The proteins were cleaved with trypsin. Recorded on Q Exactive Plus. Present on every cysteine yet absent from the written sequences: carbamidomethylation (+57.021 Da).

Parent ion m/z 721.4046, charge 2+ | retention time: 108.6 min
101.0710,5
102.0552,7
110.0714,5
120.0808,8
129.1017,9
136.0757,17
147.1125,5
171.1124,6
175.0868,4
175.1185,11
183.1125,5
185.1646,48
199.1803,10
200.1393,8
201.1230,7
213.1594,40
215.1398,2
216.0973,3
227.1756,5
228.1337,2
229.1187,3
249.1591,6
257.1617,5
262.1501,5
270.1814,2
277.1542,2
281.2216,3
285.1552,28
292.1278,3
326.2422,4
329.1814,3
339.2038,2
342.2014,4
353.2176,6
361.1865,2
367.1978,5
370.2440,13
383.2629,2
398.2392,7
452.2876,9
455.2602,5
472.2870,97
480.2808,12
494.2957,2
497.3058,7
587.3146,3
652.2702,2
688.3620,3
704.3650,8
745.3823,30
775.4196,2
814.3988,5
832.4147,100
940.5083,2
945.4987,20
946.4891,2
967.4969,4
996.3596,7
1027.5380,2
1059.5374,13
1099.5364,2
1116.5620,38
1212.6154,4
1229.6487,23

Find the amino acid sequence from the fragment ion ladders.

Since the precursor at m/z 721.4046 has charge 2+, its neutral mass is 1440.795 Da.

y fragments, read from the C-terminus, starting with one water and one proton (19.018):
y1 175.1185: +156.1007 = R
y2 262.1501: +87.0316 = S
y4 472.2870: +210.1369 = maybe L/I + P; order not shown
y5 587.3146: +115.0276 = D
y6 688.3620: +101.0474 = T
y7 745.3823: +57.0203 = G
y8 832.4147: +87.0324 = S
y9 945.4987: +113.0840 = L/I
y10 1059.5374: +114.0387 = N
y11 1116.5620: +57.0246 = G
y12 1229.6487: +113.0867 = L/I
Subtract the last y ion from the whole peptide (MH+): 212.15 = maybe L/I + V; order not shown

b ladder, read from the N-terminal end, beginning with a proton (1.007):
b2 213.1594: +212.1521 = maybe L/I + V; order not shown
b3 326.2422: +113.0828 = L/I
b4 383.2629: +57.0207 = G
b5 497.3058: +114.0429 = N

Reading, N- to C-terminus: [gap 212.1521]LGNLSGTD[gap 210.1369]SR (unresolved stretches are given as masses). L stands for leucine or isoleucine, which have the same mass.

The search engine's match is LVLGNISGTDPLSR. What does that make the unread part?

212.1521 = LV (calculated 212.152)
210.1369 = PL (calculated 210.137)
Calculated mass 1440.794 Da; observed 1440.795 Da.

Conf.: very strong, 99%
Annotation:
* 171.1124 = int. LG
* 175.1185 = y1
* 183.1125 = int. IS-H2O
* 185.1646 = a2
* 200.1393 = int. NI-CO
* 201.1230 = int. IS
* 213.1594 = b2
* 228.1337 = int. NI
* 262.1501 = y2
* 270.1814 = int. VLG
* 285.1552 = int. LGN
* 326.2422 = b3
* 383.2629 = b4
* 398.2392 = int. LGNI
* 455.2602 = y4-NH3
* 472.2870 = y4
* 480.2808 = b5-NH3
* 497.3058 = b5
* 587.3146 = y5
* 688.3620 = y6
* 745.3823 = y7
* 814.3988 = y8-H2O
* 832.4147 = y8
* 945.4987 = y9
* 1059.5374 = y10
* 1099.5364 = y11-NH3
* 1116.5620 = y11
* 1212.6154 = y12-NH3
* 1229.6487 = y12